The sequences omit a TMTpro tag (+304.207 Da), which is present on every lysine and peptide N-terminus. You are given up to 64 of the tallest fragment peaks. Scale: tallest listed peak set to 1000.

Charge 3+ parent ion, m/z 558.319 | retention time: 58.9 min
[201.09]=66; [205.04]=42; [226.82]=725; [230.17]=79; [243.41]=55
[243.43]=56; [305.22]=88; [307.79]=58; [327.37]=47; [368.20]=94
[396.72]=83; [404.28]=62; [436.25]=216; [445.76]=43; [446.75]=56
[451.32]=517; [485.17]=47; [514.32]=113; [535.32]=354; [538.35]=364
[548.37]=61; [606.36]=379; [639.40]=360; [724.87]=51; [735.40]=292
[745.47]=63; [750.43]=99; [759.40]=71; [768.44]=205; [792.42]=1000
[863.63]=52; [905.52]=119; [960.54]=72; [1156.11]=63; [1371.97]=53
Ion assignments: 451.32 [y1], 538.35 [y2], 639.40 [y3], 768.44 [y4], 436.25 [b1], 535.32 [b2], 606.36 [b3], 735.40 [b4], 792.42 [b5], 905.52 [b6], 750.43 [y4-H2O], 201.09 [internal AE], 305.22 [cleaved tag]
First choice: MVAEGIETSK
Confidence in the match: 0.99
Alternative assignments: n/a
PTMs: only the fixed ones
Monoisotopic mass: 1671.9363 Da
Explained intensity: 66%
Backbone bonds with an ion: 9 of 9
Precursor neutral mass: 1671.935 Da
Order not shown by the fragments: none

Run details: The proteins underwent trypsin digestion. The instrument was Orbitrap Fusion Lumos.